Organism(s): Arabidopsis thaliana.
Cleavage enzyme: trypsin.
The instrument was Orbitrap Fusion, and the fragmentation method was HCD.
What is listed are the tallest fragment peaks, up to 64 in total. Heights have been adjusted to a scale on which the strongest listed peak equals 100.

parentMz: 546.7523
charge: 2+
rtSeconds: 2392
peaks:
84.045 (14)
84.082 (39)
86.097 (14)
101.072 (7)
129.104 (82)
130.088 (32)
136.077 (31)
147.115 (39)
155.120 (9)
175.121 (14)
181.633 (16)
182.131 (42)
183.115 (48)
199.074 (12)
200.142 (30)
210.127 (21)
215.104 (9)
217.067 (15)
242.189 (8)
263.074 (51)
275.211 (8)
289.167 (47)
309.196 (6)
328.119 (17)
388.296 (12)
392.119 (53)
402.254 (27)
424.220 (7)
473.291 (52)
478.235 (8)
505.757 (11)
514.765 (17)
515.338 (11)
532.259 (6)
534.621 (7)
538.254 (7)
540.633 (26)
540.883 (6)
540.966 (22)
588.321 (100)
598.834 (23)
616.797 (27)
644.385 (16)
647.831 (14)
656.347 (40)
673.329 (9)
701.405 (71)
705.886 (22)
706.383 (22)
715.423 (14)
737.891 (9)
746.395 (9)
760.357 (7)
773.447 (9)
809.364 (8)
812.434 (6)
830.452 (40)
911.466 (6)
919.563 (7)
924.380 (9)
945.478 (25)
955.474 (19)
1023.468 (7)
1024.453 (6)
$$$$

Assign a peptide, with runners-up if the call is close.
M(ox)DEIDAIGGR
Conf.: confident, 99%

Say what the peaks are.
175.121 (y(1)), 289.167 (y(3)), 402.254 (y(4)), 473.291 (y(5)), 588.321 (y(6)), 701.405 (y(7)), 830.452 (y(8)), 945.478 (y(9)), 263.074 (b(2)), 392.119 (b(3)), 812.434 (y(8)-H2O), 199.074 (b(2)-CH4SO), 328.119 (b(3)-CH4SO), 514.765 (parent-CH4SO^2), 538.254 (parent-NH3^2), 84.045 (E-H2O immonium), 86.097 (L/I immonium)

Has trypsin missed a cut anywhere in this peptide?
The peptide contains none.

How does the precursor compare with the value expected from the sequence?
The mass error is -1.5 ppm, as the calculated m/z is 546.7531.

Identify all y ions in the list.
y1, y3, y4, y5, y6, y7, y8 and y9.

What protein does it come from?
26S proteasome regulatory subunit 10B homolog A (RPT4A, Q9SEI3), residues 238 to 247 (not unique: other genes encoding it, 4).